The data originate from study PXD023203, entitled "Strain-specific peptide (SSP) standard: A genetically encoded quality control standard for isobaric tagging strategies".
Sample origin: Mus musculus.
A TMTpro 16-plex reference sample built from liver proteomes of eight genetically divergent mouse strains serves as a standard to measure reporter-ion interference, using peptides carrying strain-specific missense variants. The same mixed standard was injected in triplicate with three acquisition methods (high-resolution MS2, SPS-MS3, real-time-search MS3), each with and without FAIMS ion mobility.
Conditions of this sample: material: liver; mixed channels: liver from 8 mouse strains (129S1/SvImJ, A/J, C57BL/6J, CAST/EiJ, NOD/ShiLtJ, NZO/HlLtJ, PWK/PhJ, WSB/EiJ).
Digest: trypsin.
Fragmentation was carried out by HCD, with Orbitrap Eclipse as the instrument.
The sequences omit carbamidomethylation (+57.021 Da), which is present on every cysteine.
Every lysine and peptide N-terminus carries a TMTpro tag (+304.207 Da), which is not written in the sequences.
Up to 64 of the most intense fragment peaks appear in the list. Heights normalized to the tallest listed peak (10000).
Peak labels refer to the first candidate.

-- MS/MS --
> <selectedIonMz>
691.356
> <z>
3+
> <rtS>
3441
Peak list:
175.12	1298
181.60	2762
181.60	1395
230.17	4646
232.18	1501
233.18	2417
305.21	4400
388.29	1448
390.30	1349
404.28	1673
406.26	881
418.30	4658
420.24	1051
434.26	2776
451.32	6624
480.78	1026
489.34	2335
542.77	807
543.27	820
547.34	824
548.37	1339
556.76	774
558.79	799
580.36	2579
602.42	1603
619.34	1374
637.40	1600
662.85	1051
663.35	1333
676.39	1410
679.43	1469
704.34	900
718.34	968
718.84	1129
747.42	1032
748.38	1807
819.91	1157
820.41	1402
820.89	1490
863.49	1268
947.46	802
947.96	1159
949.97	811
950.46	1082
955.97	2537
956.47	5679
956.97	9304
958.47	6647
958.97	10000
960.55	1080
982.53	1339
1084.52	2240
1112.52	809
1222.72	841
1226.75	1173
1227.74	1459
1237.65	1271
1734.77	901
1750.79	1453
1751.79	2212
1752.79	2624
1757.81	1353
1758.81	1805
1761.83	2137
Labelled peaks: -
Candidates, best first: unknown
Observed mass: 2071.046 Da